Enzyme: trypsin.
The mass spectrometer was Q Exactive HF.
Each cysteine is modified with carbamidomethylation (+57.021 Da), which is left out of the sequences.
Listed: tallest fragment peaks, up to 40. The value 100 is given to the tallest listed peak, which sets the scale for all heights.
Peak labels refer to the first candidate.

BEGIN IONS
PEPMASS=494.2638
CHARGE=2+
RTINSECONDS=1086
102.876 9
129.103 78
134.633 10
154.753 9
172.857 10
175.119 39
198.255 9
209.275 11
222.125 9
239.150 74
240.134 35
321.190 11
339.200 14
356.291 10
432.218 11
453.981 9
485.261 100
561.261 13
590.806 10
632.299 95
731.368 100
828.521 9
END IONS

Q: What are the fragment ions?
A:
175.119,y1
239.150,b2-H2O
240.134,b2-NH3
339.200,b3-NH3
432.218,y3
485.261,precursor-H2O++
561.261,y4
632.299,y5
731.368,y6

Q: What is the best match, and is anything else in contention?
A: QKVAEQER (very high)

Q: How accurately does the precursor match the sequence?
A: That is an error of -1.5 ppm, since the calculated m/z is 494.2645.